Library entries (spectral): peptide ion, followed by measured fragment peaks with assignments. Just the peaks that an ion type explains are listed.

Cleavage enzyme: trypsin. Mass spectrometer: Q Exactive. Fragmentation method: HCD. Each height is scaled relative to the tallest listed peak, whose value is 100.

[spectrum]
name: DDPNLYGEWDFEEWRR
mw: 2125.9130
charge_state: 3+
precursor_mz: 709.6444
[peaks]
Peak: 159.092, Intensity: 11 Imm-W
Peak: 175.120, Intensity: 24 y1
Peak: 184.109, Intensity: 12 internal PN-CO
Peak: 200.140, Intensity: 8 internal NL-CO
Peak: 203.067, Intensity: 12 a2
Peak: 212.104, Intensity: 75 internal PN
Peak: 213.087, Intensity: 10 internal DP
Peak: 228.135, Intensity: 6 internal NL
Peak: 231.062, Intensity: 10 b2
Peak: 310.105, Intensity: 7 b3-H2O
Peak: 325.187, Intensity: 25 internal PNL
Peak: 442.158, Intensity: 8 b4
Peak: 461.732, Intensity: 48 y6²⁺
Peak: 517.301, Intensity: 11 y3
Peak: 555.245, Intensity: 11 b5
Peak: 612.285, Intensity: 26 y8²⁺
Peak: 629.312, Intensity: 8 y4-NH3
Peak: 646.341, Intensity: 6 y4
Peak: 676.807, Intensity: 7 y9²⁺
Peak: 705.318, Intensity: 93 y10²⁺
Peak: 786.850, Intensity: 100 y11²⁺
Peak: 843.390, Intensity: 56 y12²⁺
Peak: 891.900, Intensity: 14 y13-NH3²⁺
Peak: 900.414, Intensity: 56 y13²⁺
Peak: 905.427, Intensity: 9 y6-NH3
Peak: 922.459, Intensity: 19 y6
Peak: 948.938, Intensity: 26 y14²⁺
Peak: 949.444, Intensity: 37 y14²⁺ M+1
Peak: 1020.459, Intensity: 10 y7-NH3
Estimated confidence: almost certain, 99%